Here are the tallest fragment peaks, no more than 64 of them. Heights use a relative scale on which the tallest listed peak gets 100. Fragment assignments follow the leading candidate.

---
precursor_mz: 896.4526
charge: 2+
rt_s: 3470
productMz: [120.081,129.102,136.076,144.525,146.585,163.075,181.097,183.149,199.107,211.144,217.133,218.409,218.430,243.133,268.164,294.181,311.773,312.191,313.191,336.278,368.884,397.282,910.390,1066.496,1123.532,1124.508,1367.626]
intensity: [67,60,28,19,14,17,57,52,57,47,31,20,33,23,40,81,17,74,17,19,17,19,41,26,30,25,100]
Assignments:
F immonium 120.081
Y immonium 136.076
internal PT-18 181.097
a2 183.149
internal PT 199.107
b2 211.144
b3-18 294.181
b3 312.191
y9 910.390
y11 1066.496
y12 1123.532
y14 1367.626
Peptide matches:
1. IPTLPFGGVGESGNGAYR (confidence 90%)
Modified residues: none
Backbone bonds with an ion: 6 of 17
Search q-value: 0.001
Order not fixed by the main ion series: I1-P2, P5-F6, G8-V9, G10-R18

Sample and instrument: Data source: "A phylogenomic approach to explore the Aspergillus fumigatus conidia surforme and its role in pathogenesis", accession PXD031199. Sample conditions: material: conidial surface peptides (trypsin shaving); medium: potato dextrose agar. Proteins were cut into peptides with trypsin. Acquisition was done on Q Exactive HF.